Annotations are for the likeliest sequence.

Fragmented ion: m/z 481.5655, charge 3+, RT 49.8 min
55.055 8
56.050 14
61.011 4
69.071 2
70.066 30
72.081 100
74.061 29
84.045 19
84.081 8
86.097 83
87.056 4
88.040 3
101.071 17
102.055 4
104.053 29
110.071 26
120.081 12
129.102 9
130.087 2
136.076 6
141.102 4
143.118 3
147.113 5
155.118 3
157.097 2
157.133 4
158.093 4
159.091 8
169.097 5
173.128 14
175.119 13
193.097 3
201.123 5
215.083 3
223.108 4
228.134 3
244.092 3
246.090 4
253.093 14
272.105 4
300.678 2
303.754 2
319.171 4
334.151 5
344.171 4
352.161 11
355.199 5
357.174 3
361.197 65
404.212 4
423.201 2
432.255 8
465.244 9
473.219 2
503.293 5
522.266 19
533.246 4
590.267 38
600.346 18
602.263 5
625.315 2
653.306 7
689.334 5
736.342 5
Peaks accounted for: 175.119 is y1 +R | 361.197 is y2 +W | 533.246 is y4 +GD | 590.267 is y5 +G | 689.334 is y6 +V | 253.093 is b2 +HD | 352.161 is b3 +V | 465.244 is b4 +L | 522.266 is b5 +G | 653.306 is b6 +M | 158.093 is y1-NH3 | 344.171 is y2-NH3 | 334.151 is b3-H2O | 736.342 is b7-H2O | 625.315 is a6 | 129.102 is int. VG-CO | 157.097 is int. VG | 173.128 is int. TV-CO | 201.123 is int. TV | 72.081 is imm. V | 74.061 is imm. T | 86.097 is imm. L/I | 88.040 is imm. D | 104.053 is imm. M | 110.071 is imm. H | 159.091 is imm. W
Proposed peptides: {"HDVLGMTVGGDWR": "99%"}
Modified residues: none; Formula: C62H95N19O19S; Monoisotopic mass: 1441.6772 Da; Precursor error: -1.8 ppm; Bond coverage: 10 of 12; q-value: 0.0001; Order taken from the database: H1-D2, G10-D11

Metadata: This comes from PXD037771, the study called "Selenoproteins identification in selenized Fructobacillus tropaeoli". The sample analysed here came from Fructobacillus tropaeoli. Conditions of this sample: strain: CRL 2034; material: cell-free extract; medium: MRSf; time: 24 h growth; extract: size-exclusion chromatography selenium peak fraction, trypsin digest. The protease used was trypsin. These are HCD spectra acquired on Q Exactive HF.